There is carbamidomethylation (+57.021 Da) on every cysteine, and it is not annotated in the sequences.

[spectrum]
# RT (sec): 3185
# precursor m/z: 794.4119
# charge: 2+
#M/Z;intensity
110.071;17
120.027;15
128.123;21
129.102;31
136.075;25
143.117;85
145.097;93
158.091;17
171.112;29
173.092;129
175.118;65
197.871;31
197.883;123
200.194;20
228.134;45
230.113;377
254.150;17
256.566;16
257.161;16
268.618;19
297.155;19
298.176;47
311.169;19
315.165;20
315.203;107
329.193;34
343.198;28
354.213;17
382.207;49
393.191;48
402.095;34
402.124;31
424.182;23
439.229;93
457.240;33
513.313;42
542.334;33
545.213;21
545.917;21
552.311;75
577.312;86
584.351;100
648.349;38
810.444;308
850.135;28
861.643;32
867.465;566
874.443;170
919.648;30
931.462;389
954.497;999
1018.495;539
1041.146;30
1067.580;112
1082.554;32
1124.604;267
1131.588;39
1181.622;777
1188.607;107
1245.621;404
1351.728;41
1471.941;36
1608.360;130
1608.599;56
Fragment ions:
175.118  y1
393.191  y3
577.312  y5
648.349  y6
874.443  y8
931.462  y9
1018.495  y10
1131.588  y11
1188.607  y12
1245.621  y13
173.092  b2
230.113  b3
343.198  b4
457.240  b6
1082.554  b13
158.091  y1-NH3
329.193  y3-CH4SO
513.313  y5-CH4SO
584.351  y6-CH4SO
810.444  y8-CH4SO
867.465  y9-CH4SO
954.497  y10-CH4SO
1067.580  y11-CH4SO
1124.604  y12-CH4SO
1181.622  y13-CH4SO
1351.728  y15-CH4SO
382.207  b5-H2O
439.229  b6-H2O
552.311  b7-H2O
145.097  a2
315.203  a4
228.134  internal GLG
315.165  internal GGLS
Best match: TAGLGGLSGPEAALAM[+15.9949]R (near certain)
Modified residues: oxidation on M16 | Chemical formula: C66H114N20O23S | Calculated monoisotopic mass: 1586.8086 Da | Error: +0.4 ppm | Bond coverage: 13 of 16 | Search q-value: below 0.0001 | Measured neutral mass: 1586.809 Da

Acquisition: The sample under study is from Schistosoma mansoni. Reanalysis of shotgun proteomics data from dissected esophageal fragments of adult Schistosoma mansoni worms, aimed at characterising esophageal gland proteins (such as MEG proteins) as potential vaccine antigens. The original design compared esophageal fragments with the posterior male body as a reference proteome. Sample conditions: material: esophageal fragment of adult worm; time: adult, 45 days after mouse infection. Digestion was done with trypsin. The spectra were recorded on Q Exactive HF.